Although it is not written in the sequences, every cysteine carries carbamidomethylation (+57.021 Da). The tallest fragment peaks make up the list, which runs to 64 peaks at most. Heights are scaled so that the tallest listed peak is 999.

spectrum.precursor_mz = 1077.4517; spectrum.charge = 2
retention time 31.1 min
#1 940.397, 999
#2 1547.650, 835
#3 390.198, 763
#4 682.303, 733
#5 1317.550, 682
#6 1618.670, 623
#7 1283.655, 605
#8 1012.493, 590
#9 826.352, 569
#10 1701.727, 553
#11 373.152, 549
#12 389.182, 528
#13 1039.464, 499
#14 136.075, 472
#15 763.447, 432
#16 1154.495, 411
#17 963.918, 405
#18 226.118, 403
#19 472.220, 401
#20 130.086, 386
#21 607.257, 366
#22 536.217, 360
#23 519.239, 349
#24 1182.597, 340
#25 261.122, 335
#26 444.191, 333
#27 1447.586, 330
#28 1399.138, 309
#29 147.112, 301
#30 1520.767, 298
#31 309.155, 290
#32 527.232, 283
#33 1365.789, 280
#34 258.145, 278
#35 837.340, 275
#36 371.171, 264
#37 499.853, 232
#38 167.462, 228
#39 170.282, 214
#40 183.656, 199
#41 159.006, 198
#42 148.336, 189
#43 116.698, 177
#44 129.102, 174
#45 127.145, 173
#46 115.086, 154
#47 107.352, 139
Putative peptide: YPQM[Oxidation]ATEYDVNGSYENEK (99%)
Modifications: oxidation on M4; Chemical formula: C92H132N22O36S; Monoisotopic mass: 2152.8895 Da; Intensity explained: 67%; Measured neutral mass: 2152.889 Da; Residues the ladder does not order: Y1-P2, T6-E7, G12-S13, N16-E17
Marked peaks: 147.112 -> y1, 390.198 -> y3, 519.239 -> y4, 682.303 -> y5, 826.352 -> y7, 940.397 -> y8, 1039.464 -> y9, 1154.495 -> y10, 1317.550 -> y11, 1547.650 -> y13, 1618.670 -> y14, 261.122 -> b2, 389.182 -> b3, 536.217 -> b4, 607.257 -> b5, 837.340 -> b7, 129.102 -> y1-H2O, 130.086 -> y1-NH3, 258.145 -> y2-H2O, 1701.727 -> y15-CH4SO, 371.171 -> b3-H2O, 472.220 -> b4-CH4SO, 226.118 -> int(PQ), 373.152 -> int(PQM[Oxidation]), 444.191 -> int(PQM[Oxidation]A), 136.075 -> Y immonium

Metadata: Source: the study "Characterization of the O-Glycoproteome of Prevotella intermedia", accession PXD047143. The biological source of the sample is Prevotella intermedia ATCC 25611 = DSM 20706. Recorded for this sample: strain: ATCC 25611. Protein cleavage by trypsin. Tandem mass spectra were obtained on Orbitrap Fusion Lumos.